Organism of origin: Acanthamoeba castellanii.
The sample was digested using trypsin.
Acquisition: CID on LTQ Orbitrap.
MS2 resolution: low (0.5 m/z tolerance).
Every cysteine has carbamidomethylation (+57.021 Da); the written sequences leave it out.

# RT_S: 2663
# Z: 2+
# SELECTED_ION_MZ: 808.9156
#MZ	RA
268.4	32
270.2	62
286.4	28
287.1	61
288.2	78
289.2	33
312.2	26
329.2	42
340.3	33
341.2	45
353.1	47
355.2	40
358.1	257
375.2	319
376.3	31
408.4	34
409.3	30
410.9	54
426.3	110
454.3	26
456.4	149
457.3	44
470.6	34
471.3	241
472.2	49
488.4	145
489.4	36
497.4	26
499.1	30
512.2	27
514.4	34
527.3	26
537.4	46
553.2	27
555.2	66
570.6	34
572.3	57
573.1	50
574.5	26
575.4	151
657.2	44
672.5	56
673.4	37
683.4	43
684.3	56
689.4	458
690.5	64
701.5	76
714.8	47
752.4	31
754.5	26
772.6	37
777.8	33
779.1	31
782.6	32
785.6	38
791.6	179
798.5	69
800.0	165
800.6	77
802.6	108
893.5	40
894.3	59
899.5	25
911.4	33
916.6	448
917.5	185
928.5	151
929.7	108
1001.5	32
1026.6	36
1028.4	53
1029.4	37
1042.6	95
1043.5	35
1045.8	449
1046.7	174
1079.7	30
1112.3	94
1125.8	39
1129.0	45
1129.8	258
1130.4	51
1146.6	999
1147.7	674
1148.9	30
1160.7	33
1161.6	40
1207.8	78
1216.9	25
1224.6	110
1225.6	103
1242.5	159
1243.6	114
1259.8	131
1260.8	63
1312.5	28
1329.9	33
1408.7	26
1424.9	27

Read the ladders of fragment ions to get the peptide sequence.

The precursor ion (m/z 808.9156, charge 2+) has a neutral mass of 1615.817 Da.

The y ladder begins at 19.018 (water plus a proton) and is read from the C-terminus:
y2 288.2: +269.2 = a gap that could be L/I + R
y3 375.2: +87.0 = S
y4 488.4: +113.2 = L/I
y5 575.4: +87.0 = S
y6 689.4: +114.0 = N
y7 802.6: +113.2 = L/I
y8 916.6: +114.0 = N
y9 1045.8: +129.2 = E
y10 1146.6: +100.8 = T
y11 1259.8: +113.2 = L/I
Whole peptide (MH+) minus the last y ion: 357.0 = a gap of unknown composition

Here is the b series, read from the N-terminus and starting from a proton (1.007):
b ion 287.1: +286.1 = a gap of unknown composition
b ion 358.1: +71.0 = A
b ion 471.3: +113.2 = L/I
b ion 572.3: +101.0 = T
b ion 701.5: +129.2 = E
b ion 928.5: +227.0 = a gap that could be A + R, or K/Q + V, or L/I + N
b ion 1042.6: +114.1 = N
b ion 1242.5: +199.9 = a gap that could be A + E, or L/I + S, or T + V
Taking water and the last b ion from MH+ leaves 356.3 = a gap of unknown composition

Result: <286.1>ALTENLNSLS<269.2>, incomplete where a mass is shown. Each L may be isoleucine.

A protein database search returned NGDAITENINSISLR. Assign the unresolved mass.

Gap 286.1 -> NGD (286.091)
Gap 269.2 -> LR (269.185)
Total: 1615.817 Da calculated, 1615.817 Da from the precursor.

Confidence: high
Assigned peaks: b(3) at 287.1, y(2) at 288.2, b(4)-H2O at 340.3, b(4)-NH3 at 341.2, b(4) at 358.1, y(3) at 375.2, y(3) iso1 at 376.3, b(5)-NH3 at 454.3, b(5) at 471.3, b(5) iso1 at 472.2, y(4) at 488.4, y(4) iso1 at 489.4, b(6)-NH3 at 555.2, b(6) at 572.3, y(5) at 575.4, b(7)-H2O at 683.4, b(7)-NH3 at 684.3, y(6) at 689.4, y(6) iso1 at 690.5, b(7) at 701.5, y(7)-NH3 at 785.6, prec-H2O^2 at 800.0, y(7) at 802.6, b(9)-NH3 at 911.4, y(8) at 916.6, y(8) iso1 at 917.5, b(9) at 928.5, b(9) iso1 at 929.7, b(10) at 1042.6, b(10) iso1 at 1043.5, y(9) at 1045.8, y(9) iso1 at 1046.7, b(11) or y(10)-NH3 at 1129.8, y(10) at 1146.6, y(10) iso1 at 1147.7, b(12)-H2O at 1224.6, b(12)-H2O iso1 at 1225.6, b(12) at 1242.5, b(12) iso1 at 1243.6, y(11) at 1259.8, y(11) iso1 at 1260.8, b(14)-H2O at 1424.9